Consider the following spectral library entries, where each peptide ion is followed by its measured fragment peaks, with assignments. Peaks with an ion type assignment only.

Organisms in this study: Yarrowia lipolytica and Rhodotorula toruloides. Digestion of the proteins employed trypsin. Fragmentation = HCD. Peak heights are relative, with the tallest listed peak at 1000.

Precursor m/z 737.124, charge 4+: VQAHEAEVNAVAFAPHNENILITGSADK
BEGIN PEAKS
110.071: 77 <Imm-H>
147.112: 75 <y1>
235.120: 82 <internal-PH>
383.181: 123 <b7++>
477.229: 255 <y5>
489.736: 435 <b9++>
525.254: 555 <b10++>
565.274: 84 <b5>
578.280: 557 <y6>
691.362: 333 <y7>
705.333: 129 <internal-PHNENI>
706.361: 374 <y13++>
754.891: 1000 <y14++>
765.352: 669 <b7>
790.406: 243 <y15++>
804.442: 154 <y8>
863.940: 348 <y16++>
864.424: 463 <b8>
899.461: 898 <y17++>
948.994: 326 <y18++>
978.462: 168 <b9>
984.525: 136 <y19++>
1014.979: 240 <b19++>
1049.502: 547 <b10>
1071.527: 240 <b20++>
1128.061: 145 <b21++>
1274.673: 209 <y12>
1508.788: 147 <y14>
END PEAKS
How sure: confident, 99%

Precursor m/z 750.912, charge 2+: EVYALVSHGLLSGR
BEGIN PEAKS
110.071: 210 <Imm-H>
136.076: 522 <Imm-Y>
175.119: 195 <y1>
201.124: 225 <a2>
229.120: 176 <b2>
374.178: 166 <b3-H2O>
392.185: 140 <b3>
445.211: 228 <b4-H2O>
463.219: 320 <b4>
519.813: 163 <y10++>
548.313: 216 <a5>
555.326: 210 <y11++>
576.302: 161 <b5>
602.367: 399 <y6>
636.860: 681 <y12++>
739.427: 364 <y7>
741.909: 473 <precursor-H2O++>
826.457: 1000 <y8>
925.530: 895 <y9>
1038.611: 628 <y10>
1109.652: 257 <y11>
1272.721: 208 <y12>
END PEAKS
How sure: confident, 99%